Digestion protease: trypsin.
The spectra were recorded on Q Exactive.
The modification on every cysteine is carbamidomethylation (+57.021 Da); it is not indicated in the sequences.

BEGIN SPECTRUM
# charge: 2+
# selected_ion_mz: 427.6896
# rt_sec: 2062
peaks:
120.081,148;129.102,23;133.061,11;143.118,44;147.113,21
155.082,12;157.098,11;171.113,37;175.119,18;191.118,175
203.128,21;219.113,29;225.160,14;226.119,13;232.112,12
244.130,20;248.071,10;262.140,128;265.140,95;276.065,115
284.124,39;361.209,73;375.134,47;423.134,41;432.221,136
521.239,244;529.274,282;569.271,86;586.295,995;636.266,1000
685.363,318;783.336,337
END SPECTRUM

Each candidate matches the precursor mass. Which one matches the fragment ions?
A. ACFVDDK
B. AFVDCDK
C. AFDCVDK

Result: C, AFDCVDK.

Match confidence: 0.99
Peak identities:
636.27 → y5
783.34 → y6
521.24 → y4
191.12 → a2
120.08 → imm F
262.14 → y2
276.07 → int DC
361.21 → y3
375.13 → int DCV
423.13 → int FDC
219.11 → b2
129.10 → y1-H2O
147.11 → y1
244.13 → y2-H2O
248.07 → int DC-CO